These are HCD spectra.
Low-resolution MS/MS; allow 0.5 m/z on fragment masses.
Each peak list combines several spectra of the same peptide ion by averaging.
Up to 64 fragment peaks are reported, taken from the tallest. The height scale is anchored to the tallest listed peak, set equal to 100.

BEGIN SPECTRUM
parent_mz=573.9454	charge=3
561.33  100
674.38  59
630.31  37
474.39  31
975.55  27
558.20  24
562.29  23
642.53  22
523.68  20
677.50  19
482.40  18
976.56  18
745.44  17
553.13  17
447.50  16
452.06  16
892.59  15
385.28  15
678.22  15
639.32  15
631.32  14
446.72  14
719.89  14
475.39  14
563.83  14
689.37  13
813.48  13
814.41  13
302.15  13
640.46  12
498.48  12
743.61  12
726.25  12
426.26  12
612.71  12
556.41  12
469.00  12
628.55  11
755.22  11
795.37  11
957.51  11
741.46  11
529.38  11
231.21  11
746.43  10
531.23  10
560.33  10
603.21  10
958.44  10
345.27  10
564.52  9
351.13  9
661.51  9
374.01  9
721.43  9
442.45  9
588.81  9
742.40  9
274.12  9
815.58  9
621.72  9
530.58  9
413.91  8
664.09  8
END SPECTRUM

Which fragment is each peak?
y3 +AVR	345.27
y4 +E	474.39
y5 +S	561.33
b6 or y6	674.38
y7 or b7	745.44
y9 or b9	975.55
y5 13C	562.29

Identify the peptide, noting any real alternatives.
VLNEM(ox)AADDALSEAVR (prob. 0.99)

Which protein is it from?
UPF0253 protein YaeP (yaeP, P0A8K5), residues 33 to 48.

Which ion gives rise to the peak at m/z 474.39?
The peak at m/z 474.39 comes from y4, that is, the last 4 residues (EAVR), charge 1+.

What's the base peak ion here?
The ion at m/z 561.33 is y5, corresponding to the last 5 residues (SEAVR), charge 1+.